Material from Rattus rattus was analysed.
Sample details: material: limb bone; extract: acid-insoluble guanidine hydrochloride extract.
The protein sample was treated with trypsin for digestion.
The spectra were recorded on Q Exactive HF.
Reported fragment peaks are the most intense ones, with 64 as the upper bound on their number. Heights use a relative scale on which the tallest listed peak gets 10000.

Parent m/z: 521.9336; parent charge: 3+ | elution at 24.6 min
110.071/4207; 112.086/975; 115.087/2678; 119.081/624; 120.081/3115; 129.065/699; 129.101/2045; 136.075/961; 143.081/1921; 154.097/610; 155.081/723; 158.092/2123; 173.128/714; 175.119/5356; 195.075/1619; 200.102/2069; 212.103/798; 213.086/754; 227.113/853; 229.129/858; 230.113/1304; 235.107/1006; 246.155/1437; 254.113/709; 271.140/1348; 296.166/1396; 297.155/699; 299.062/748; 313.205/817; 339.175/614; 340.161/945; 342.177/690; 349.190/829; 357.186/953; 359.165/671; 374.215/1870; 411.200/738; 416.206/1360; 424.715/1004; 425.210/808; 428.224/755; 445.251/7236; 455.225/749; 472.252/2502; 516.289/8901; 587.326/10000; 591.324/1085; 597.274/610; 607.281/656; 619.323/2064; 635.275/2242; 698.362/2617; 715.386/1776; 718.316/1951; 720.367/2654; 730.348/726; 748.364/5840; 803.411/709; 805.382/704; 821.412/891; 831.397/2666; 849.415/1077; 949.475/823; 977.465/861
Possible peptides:
1. LSRDFETQAAAQAR (very high)
Mods: none | Theoretical neutral mass: 1562.7801 Da | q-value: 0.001 | Protein: C-type lectin domain family 11 member A (Clec11a, O88201) | Neutral mass: 1562.779 Da | Specificity: one end was not made by the enzyme | Order not shown by the fragments: L1-D4
What each peak is:
110.071/4207 "unknown"; 112.086/975 "Imm-R-NH3"; 115.087/2678 "int(AA-CO)"; 119.081/624 "unknown"; 120.081/3115 "Imm-F"; 129.065/699 "unknown"; 129.101/2045 "unknown"; 136.075/961 "unknown"; 143.081/1921 "int(AA)"; 154.097/610 "unknown"; 155.081/723 "unknown"; 158.092/2123 "y1-NH3"; 173.128/714 "a2"; 175.119/5356 "y1"; 195.075/1619 "unknown"; 200.102/2069 "int(QA)"; 212.103/798 "int(TQ-H2O)"; 213.086/754 "unknown"; 227.113/853 "unknown"; 229.129/858 "y2-NH3"; 230.113/1304 "int(TQ)"; 235.107/1006 "unknown"; 246.155/1437 "y2"; 254.113/709 "unknown"; 271.140/1348 "int(QAA)"; 296.166/1396 "unknown"; 297.155/699 "unknown"; 299.062/748 "unknown"; 313.205/817 "unknown"; 339.175/614 "unknown"; 340.161/945 "unknown"; 342.177/690 "int(QAAA)"; 349.190/829 "unknown"; 357.186/953 "y3-NH3"; 359.165/671 "int(SRD)"; 374.215/1870 "y3"; 411.200/738 "unknown"; 416.206/1360 "b7-H2O++"; 424.715/1004 "unknown"; 425.210/808 "b7++"; 428.224/755 "y4-NH3"; 445.251/7236 "y4"; 455.225/749 "b4-NH3"; 472.252/2502 "b4"; 516.289/8901 "y5"; 587.326/10000 "y6"; 591.324/1085 "a5"; 597.274/610 "unknown"; 607.281/656 "unknown"; 619.323/2064 "b5"; 635.275/2242 "unknown"; 698.362/2617 "y7-NH3"; 715.386/1776 "y7"; 718.316/1951 "unknown"; 720.367/2654 "a6"; 730.348/726 "b6-H2O"; 748.364/5840 "b6"; 803.411/709 "unknown"; 805.382/704 "unknown"; 821.412/891 "a7"; 831.397/2666 "b7-H2O"; 849.415/1077 "b7"; 949.475/823 "a8"; 977.465/861 "b8"